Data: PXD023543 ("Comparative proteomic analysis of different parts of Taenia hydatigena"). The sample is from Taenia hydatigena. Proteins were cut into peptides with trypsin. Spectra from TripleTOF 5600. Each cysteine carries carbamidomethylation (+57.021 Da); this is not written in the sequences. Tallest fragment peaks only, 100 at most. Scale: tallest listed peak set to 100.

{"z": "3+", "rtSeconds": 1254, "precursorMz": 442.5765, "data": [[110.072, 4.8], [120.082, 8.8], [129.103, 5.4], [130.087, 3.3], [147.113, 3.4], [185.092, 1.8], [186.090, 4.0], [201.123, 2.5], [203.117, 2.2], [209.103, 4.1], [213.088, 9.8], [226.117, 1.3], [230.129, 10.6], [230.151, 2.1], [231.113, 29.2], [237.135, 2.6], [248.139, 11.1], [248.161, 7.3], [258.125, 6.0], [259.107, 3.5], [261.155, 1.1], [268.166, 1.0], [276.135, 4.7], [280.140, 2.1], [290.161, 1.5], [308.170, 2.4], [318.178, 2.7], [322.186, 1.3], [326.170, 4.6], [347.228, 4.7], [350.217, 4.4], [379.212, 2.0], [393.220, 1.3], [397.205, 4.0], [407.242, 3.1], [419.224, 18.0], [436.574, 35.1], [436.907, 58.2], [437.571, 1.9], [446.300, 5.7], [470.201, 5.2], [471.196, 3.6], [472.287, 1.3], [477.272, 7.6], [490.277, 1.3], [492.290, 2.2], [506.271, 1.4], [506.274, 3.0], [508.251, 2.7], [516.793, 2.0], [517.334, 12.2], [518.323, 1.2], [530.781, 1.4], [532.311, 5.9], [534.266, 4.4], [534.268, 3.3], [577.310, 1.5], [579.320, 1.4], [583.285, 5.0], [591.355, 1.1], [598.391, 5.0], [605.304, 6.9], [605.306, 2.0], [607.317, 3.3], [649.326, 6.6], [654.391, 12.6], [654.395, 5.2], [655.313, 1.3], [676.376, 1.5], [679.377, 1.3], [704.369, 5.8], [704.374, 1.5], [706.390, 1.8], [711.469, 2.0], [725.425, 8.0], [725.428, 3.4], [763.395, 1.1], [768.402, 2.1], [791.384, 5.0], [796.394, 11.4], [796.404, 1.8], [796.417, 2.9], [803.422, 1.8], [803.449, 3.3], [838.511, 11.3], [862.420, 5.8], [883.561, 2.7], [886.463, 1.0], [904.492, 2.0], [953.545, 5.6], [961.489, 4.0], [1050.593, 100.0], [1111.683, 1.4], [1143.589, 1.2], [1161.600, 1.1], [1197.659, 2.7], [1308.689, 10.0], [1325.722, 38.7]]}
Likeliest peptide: QFPDLAHAVVTK - very strong
Mods: none | Molecular formula: C61H96N16O17 | Precursor error: -4.7 ppm | Share of listed intensity explained: 67% | Bond coverage: 11 of 11
Marked peaks:
- imm. H, 110.07
- imm. F, 120.08
- y1-18, 129.10
- y1-17, 130.09
- y1, 147.11
- int PD-28, 185.09
- int VT, 201.12
- int AH, 209.10
- int PD, 213.09
- y2-18, 230.15
- a2, 248.14
- y2, 248.16
- b2-18, 258.13
- b2-17, 259.11
- b2, 276.14
- int AHA, 280.14
- int HAV, 308.17
- int LAH, 322.19
- int PDL, 326.17
- y3, 347.23
- int PDLA, 397.21
- int HAVV, 407.24
- prec-18^3+, 436.57
- prec-17^3+, 436.91
- y4, 446.30
- b4-18, 470.20
- y9^2+, 477.27
- y10-18^2+, 516.79
- y5, 517.33
- b10-18^2+, 530.78
- int PDLAH, 534.27
- b5-18, 583.29
- int PDLAHA, 605.30
- y6, 654.40
- b6-17, 655.31
- y7, 725.43
- b7-18, 791.38
- y8, 838.51
- b8-18, 862.42
- y9, 953.55
- b9-18, 961.49
- y10, 1050.59
- b11-18, 1161.60
- y11, 1197.66
- prec, 1325.72